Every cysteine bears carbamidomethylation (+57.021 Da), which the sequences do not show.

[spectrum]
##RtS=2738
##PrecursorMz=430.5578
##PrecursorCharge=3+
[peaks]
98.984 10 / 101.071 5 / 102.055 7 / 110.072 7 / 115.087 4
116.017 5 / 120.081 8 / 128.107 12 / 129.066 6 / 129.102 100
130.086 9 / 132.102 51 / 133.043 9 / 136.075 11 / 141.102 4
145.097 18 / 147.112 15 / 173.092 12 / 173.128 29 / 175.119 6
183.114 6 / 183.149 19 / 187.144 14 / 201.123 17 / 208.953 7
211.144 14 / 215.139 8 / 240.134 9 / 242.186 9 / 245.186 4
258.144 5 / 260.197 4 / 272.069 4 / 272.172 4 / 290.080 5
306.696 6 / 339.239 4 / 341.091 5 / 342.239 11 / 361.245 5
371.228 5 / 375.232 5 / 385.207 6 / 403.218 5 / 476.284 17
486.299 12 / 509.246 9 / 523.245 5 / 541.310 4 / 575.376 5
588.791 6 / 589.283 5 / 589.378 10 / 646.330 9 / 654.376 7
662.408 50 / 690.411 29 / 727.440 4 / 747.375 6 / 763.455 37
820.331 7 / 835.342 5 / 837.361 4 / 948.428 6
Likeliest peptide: LKECCEKPLL
Match probability: 90%
Other contenders: none
Elemental formula: C55H96N14O17S2
Theoretical neutral mass: 1288.6519 Da
Bonds covered: 7 of 9
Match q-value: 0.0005
Protein match: Albumin (ALB, P02768)
Residues: 299-308
Cleavage: one end was not made by the enzyme
Order not fixed by the main ion series: C4-E6
Peak labels: 102.055 imm E, 132.102 y1, 133.043 imm C(cam), 242.186 b2, 245.186 y2, 342.239 y3, 371.228 b3, 523.245 b8²⁺, 588.791 y9²⁺, 820.331 b6, 948.428 b7

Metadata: The sample under study is from Homo sapiens. The peptides come from proteins digested with trypsin. Analysis was carried out on Q Exactive HF.